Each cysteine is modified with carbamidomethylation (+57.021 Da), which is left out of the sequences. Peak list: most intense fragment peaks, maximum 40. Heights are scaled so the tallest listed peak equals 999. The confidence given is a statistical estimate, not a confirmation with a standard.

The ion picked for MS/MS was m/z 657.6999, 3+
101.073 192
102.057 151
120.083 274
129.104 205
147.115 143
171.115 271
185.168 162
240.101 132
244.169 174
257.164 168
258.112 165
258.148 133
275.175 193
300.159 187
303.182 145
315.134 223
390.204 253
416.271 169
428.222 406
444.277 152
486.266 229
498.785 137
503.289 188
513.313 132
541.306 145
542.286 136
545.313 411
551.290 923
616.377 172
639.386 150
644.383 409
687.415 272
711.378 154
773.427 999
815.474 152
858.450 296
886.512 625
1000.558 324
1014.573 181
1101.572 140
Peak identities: 147.115 [y1], 275.175 [y2], 390.204 [y3], 503.289 [y4], 616.377 [y5], 687.415 [y6], 815.474 [y7], 1000.558 [y9], 711.378 [b6], 858.450 [b7], 486.266 [b8 2+], 129.104 [y1-H2O], 257.164 [y2-H2O], 258.148 [y2-NH3], 101.073 [Q immonium], 102.057 [E immonium], 120.083 [F immonium]
Match: LDKEPQFIGQQALIDQK (99%)
Mods: none
Formula: C88H143N23O28
Precursor mass error: +15.5 ppm
Matched intensity: 35%
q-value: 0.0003
Protein: Aminomethyltransferase (gcvT, A0A2X0S375)
Taxon: Brochothrix thermosphacta
Observed mass: 1970.078 Da
Likely co-fragmented peptide: LGEQIEVEIQR (2+, m/z 657.37): 171.115 [b2], 300.159 [b3], 303.182 [y2], 416.271 [y3], 428.222 [b4], 541.306 [b5], 545.313 [y4], 644.383 [y5], 773.427 [y6], 886.512 [y7], 1014.573 [y8]

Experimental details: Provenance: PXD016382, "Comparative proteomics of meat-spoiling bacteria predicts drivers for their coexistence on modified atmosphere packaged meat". The sample: material: bacterial cells; medium: meat simulation medium; time: exponential growth phase. Proteins were subjected to digestion with trypsin. Tandem mass spectra were obtained on Q Exactive HF-X by means of HCD fragmentation.